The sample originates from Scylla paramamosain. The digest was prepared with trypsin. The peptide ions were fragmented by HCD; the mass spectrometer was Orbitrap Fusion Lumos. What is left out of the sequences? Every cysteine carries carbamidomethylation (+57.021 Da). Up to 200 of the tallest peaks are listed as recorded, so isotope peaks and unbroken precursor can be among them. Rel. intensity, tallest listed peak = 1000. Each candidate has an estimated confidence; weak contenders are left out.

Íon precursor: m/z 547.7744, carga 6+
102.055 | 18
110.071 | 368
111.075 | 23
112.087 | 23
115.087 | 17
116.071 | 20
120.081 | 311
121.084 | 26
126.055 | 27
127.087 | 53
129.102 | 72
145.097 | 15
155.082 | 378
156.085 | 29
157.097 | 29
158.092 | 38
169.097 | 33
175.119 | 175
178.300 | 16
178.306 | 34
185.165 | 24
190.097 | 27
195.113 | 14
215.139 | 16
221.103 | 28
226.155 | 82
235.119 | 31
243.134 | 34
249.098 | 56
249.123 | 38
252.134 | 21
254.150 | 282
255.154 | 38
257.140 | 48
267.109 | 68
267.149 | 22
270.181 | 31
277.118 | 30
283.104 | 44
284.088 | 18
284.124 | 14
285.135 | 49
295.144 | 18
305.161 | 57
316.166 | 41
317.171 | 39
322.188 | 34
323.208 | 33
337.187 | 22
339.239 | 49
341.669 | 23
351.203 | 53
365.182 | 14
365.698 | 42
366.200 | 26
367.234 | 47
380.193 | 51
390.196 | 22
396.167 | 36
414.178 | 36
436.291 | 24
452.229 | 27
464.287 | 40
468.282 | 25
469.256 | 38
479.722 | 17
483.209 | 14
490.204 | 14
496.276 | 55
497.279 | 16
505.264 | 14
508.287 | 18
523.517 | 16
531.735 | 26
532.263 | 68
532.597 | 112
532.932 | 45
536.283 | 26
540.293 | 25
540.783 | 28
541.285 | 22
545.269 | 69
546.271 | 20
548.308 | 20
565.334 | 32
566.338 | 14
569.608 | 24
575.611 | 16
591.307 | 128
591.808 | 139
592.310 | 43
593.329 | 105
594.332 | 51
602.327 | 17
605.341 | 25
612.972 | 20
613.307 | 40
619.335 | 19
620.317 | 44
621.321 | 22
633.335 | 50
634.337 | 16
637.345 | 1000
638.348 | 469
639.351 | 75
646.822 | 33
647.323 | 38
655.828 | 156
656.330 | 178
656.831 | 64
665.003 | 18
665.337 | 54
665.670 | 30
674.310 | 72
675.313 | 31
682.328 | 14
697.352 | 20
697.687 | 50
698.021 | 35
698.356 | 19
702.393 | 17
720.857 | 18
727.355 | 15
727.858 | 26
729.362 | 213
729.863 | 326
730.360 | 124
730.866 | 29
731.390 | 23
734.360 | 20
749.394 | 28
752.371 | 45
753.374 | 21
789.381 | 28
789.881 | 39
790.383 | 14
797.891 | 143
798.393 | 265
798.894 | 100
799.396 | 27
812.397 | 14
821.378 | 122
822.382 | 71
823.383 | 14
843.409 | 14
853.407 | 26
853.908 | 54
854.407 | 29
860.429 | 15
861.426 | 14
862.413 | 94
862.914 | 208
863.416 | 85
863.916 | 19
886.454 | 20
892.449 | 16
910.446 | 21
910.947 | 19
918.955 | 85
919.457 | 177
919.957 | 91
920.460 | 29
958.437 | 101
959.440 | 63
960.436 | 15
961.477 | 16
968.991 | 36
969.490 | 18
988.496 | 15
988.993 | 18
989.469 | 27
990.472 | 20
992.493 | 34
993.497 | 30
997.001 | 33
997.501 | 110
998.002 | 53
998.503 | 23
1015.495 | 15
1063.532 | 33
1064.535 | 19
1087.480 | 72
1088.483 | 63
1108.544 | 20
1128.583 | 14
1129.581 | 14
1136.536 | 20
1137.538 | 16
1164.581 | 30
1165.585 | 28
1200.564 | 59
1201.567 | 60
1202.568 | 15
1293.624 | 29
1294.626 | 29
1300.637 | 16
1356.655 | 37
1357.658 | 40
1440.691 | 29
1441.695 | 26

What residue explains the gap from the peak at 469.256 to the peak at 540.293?
Measured gap 71.037 versus residue mass 71.037: a match to alanine (A).

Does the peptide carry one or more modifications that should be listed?
Nope.

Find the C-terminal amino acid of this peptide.
R = arginine.

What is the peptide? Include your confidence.
* QGDPHGKFDLPPGVLEHFETATRDPAFFR - 0.99

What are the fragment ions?
imm(E) at 102.055, imm(H) at 110.071, imm(H) M+1 at 111.075, imm(R-17) at 112.087, imm(F) at 120.081, imm(F) M+1 at 121.084, PG-28 internal at 127.087, GV-28 internal at 129.102, PG internal at 155.082, PG internal M+1 at 156.085, GV internal at 157.097, a2 at 158.092, PA internal at 169.097, y1 at 175.119, PP internal at 195.113, LE-28 internal at 215.139, PH internal at 235.119, LE internal at 243.134, EH-18 internal at 249.098, FE-28 internal at 249.123, PPG internal at 252.134, PGV internal at 254.150, PGV internal M+1 at 255.154, HF-28 internal at 257.140, EH internal at 267.109, FF-28 internal at 267.149, GVL internal at 270.181, FE internal at 277.118, b3-18 at 283.104, b3-17 at 284.088, DPA internal at 284.124, HF internal at 285.135, FF internal at 295.144, y2-17 at 305.161, PAF internal at 316.166, y2 at 322.188, PPGV internal at 351.203, PGVL internal at 367.234, LEH internal at 380.193, EHF-18 internal at 396.167, EHF internal at 414.178, y3-17 at 452.229, PPGVL internal at 464.287, y3 at 469.256, b9-17^2 at 483.209, PGVLE internal at 496.276, PGVLE internal M+1 at 497.279, y8^2 at 505.264, y13^3 at 532.263, y13^3 M+1 at 532.597, y13^3 M+2 at 532.932, y4 at 540.293, y9^2 at 540.783, y9^2 M+1 at 541.285, y10^2 at 591.307, y10^2 M+1 at 591.808, y10^2 M+2 at 592.310, PPGVLE internal at 593.329, PPGVLE internal M+1 at 594.332, y15^3 at 612.972, y15^3 M+1 at 613.307, y5-17 at 620.317, y5-17 M+1 at 621.321, PGVLEH internal at 633.335, PGVLEH internal M+1 at 634.337, y5 at 637.345, y5 M+1 at 638.348, y5 M+2 at 639.351, y11-18^2 at 646.822, y11-18^2 M+1 at 647.323, y11^2 at 655.828, y11^2 M+1 at 656.330, y11^2 M+2 at 656.831, y17^3 at 665.003, PHGKFD internal at 682.328, y18^3 at 697.352, y18^3 M+1 at 697.687, y18^3 M+2 at 698.021, y18^3 M+3 at 698.356, y12^2 at 729.362, y12^2 M+1 at 729.863, y12^2 M+2 at 730.360, y12^2 M+3 at 730.866, y6-18 at 734.360, y6 at 752.371, y6 M+1 at 753.374, y13-17^2 at 789.381, y13-17^2 M+1 at 789.881, y13-17^2 M+2 at 790.383, y13^2 at 797.891, y13^2 M+1 at 798.393, y13^2 M+2 at 798.894, y13^2 M+3 at 799.396, y14-18^2 at 853.407, y14^2 at 862.413, y15-17^2 at 910.446, y15-17^2 M+1 at 910.947, y15^2 at 918.955, y15^2 M+1 at 919.457, y15^2 M+2 at 919.957, y15^2 M+3 at 920.460, y8-17 at 992.493, y8-17 M+1 at 993.497, y17^2 at 997.001, y9-17 at 1063.532, y9-17 M+1 at 1064.535, y10-17 at 1164.581, y10-17 M+1 at 1165.585, y11-17 at 1293.624, y11-17 M+1 at 1294.626, y12-17 at 1440.691, y12-17 M+1 at 1441.695

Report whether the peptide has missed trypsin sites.
2, namely after K7 and R23.

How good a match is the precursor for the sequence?
The m/z calculates to 547.7748, so the error is -0.8 ppm.

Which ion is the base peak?
The ion y5 accounts for m/z 637.345: the last 5 residues (PAFFR), charge 1+.

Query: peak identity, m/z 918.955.
You are looking at y15^2 at m/z 918.955, which corresponds to the last 15 residues (LEHFETATRDPAFFR), charge 2+.